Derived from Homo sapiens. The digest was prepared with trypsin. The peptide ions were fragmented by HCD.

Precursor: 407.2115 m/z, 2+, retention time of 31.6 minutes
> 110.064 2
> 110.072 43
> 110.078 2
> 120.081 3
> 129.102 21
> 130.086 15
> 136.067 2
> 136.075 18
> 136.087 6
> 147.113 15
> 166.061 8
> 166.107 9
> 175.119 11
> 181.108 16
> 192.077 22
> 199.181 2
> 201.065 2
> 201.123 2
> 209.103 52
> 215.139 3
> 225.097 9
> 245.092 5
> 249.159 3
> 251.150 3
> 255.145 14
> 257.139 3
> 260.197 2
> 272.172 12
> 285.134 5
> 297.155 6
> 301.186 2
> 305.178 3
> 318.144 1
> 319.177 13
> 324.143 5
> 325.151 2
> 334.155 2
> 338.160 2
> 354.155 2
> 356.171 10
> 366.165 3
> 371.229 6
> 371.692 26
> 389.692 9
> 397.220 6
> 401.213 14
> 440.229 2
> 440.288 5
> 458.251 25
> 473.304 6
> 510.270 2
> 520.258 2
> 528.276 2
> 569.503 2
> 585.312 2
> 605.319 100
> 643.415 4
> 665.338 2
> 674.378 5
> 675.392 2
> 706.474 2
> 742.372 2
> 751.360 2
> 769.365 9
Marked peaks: 175.119 -> y1 | 272.172 -> y2 | 458.251 -> y3 | 605.319 -> y4 | 742.372 -> y5 | 371.692 -> y5++ | 209.103 -> b2 | 356.171 -> b3 | 255.145 -> y2-NH3 | 338.160 -> b3-H2O | 181.108 -> a2 | 257.139 -> internal-HF-CO | 285.134 -> internal-HF | 334.155 -> internal-FW | 110.072 -> immonium H | 120.081 -> immonium F
Ranked matches:
1. AHFWPR (confidence 98%)
Mods: none | Theoretical neutral mass: 812.4082 Da | Intensity explained: 55% | From protein: Inactive glycosyltransferase 25 family member 3 (CERCAM, Q5T4B2) | Protein positions: 517-522 | Species: Homo sapiens